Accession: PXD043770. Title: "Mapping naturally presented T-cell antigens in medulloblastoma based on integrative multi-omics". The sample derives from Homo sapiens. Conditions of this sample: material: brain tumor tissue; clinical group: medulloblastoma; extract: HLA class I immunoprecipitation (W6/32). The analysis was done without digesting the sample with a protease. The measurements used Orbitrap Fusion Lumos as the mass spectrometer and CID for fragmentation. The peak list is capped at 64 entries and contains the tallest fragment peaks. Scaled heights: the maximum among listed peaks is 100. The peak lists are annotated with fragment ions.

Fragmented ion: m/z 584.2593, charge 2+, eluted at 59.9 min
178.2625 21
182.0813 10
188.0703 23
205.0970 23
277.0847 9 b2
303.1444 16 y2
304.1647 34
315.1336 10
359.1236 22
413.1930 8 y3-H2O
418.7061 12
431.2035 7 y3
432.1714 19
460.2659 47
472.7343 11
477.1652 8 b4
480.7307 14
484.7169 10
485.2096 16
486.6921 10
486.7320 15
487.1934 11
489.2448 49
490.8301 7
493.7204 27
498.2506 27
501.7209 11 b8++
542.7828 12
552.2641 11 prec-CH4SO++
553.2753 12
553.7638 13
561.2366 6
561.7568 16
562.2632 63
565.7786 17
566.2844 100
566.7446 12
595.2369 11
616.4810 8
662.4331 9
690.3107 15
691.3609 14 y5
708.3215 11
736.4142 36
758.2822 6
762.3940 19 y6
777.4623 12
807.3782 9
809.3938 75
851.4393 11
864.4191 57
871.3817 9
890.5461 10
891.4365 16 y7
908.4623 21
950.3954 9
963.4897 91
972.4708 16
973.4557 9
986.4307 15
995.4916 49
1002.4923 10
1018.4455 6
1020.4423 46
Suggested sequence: M(+15.99)EEALFQHF, 90%
Molecular formula: C53H74N12O16S | Theoretical neutral mass: 1166.5066 Da | Precursor mass error: -2.2 ppm | Backbone bonds with an ion: 6 of 8 | Protein match: Sp110 nuclear body protein (SP110, Q9HB58) | Location: 8-16 | Taxon: Homo sapiens | Measured neutral mass: 1166.504 Da
Probable second peptide in the scan: ATSGDYLRVW (2+), giving y1 205.0970, y2 304.1647, b5 432.1714, y3 460.2659, b6 595.2369, b7 708.3215, y5 736.4142, y6 851.4393, b8 864.4191, y7 908.4623, b9 963.4897, y8 995.4916